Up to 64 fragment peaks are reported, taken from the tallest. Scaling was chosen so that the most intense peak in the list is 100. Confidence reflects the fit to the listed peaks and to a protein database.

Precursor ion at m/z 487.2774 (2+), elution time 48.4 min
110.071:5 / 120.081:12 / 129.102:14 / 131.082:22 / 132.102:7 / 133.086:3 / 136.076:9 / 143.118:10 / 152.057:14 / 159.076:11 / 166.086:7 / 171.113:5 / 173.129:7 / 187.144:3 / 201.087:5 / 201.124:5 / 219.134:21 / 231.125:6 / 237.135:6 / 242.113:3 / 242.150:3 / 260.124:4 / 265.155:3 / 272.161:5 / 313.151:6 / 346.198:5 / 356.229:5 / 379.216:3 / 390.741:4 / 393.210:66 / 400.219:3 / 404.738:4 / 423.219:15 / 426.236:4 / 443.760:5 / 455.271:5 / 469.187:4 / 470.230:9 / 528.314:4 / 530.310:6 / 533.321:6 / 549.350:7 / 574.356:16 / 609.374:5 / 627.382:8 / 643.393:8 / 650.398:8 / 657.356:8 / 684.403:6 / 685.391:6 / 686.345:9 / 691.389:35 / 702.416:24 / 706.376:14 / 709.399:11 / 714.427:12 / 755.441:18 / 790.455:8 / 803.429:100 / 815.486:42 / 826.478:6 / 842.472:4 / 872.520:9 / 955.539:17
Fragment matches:
110.071 → immonium H
120.081 → immonium F
131.082 → a2
159.076 → b2
166.086 → y1
242.113 → b3-H2O
260.124 → b3
265.155 → y2
313.151 → b4-H2O
346.198 → b7-H2O²⁺
404.738 → b8²⁺
426.236 → b5-H2O
443.760 → y8²⁺
530.310 → y4
643.393 → y5
691.389 → b7-H2O
709.399 → b7
714.427 → y6
790.455 → b8-H2O
815.486 → y7
Putative peptide: SATALKHVF (secure)
PTMs: none
Formula: C45H72N12O12
Precursor error: +1.0 ppm
Measured neutral mass: 972.540 Da
Probably co-isolated: TGLQKVQSL [z=2] - y1 132.102, y2 219.134, b3 272.161, b4 400.219, b5 528.314, y5 574.356, b6 627.382, y6 702.416, b7 755.441, b8 842.472, y8 872.520

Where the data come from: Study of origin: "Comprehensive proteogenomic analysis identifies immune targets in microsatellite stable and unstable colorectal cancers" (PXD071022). The specimen is from Homo sapiens. Sample conditions: material: primary tumor tissue (colon); clinical group: colorectal signet ring cell carcinoma; extract: HLA class I peptides (W6/32 immunoprecipitation). Was there a digestion step? No, the peptides were measured without protease treatment. Source instrument: Orbitrap Ascend.